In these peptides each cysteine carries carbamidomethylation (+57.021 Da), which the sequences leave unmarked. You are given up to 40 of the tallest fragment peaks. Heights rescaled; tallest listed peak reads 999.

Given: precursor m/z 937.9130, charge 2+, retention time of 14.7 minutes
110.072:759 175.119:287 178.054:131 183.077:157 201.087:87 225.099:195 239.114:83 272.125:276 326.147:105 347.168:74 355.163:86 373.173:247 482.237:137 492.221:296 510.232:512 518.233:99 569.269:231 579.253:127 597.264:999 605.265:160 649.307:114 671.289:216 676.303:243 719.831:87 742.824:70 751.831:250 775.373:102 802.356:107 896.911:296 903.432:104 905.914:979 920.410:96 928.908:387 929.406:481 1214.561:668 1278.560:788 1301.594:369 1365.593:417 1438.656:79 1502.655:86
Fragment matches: 175.12 y1, 347.17 y3, 518.23 y5, 605.27 y6, 676.30 y7, 775.37 y8, 903.43 y9, 1278.56 y12, 1365.59 y13, 1502.66 y14, 751.83 y14^2, 802.36 y15^2, 201.09 b2, 272.13 b3, 373.17 b4, 510.23 b5, 597.26 b6, 1214.56 y12-CH4SO, 1301.59 y13-CH4SO, 1438.66 y14-CH4SO, 719.83 y14-CH4SO^2, 742.82 y14-H2O^2, 183.08 b2-H2O, 355.16 b4-H2O, 492.22 b5-H2O, 579.25 b6-H2O, 482.24 a5, 569.27 a6, 905.91 prec-CH4SO^2, 928.91 prec-H2O^2, 929.41 prec-NH3^2, 225.10 internal HS, 239.11 internal TH, 326.15 internal THS, 110.07 imm. H
Putative peptide: [+42.0106]-SAATHSPMM[+15.9949]QVASGNGDR [medium] or [+42.0106]-SAATHSPM[+15.9949]MQVASGNGDR [very low]
From protein: BAG family molecular chaperone regulator 3 (BAG3, O95817); Neutral mass: 1873.811 Da

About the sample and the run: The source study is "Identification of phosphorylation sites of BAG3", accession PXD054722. The origin of the sample is Homo sapiens. Recorded for this sample: strain: HEK293; material: cells; genotype: BAG3-FLAG + empty Myc vector; extract: anti-FLAG immunoprecipitate, BAG3 gel band, trypsin digest. Protein cleavage by trypsin. Measured on Q Exactive (HCD).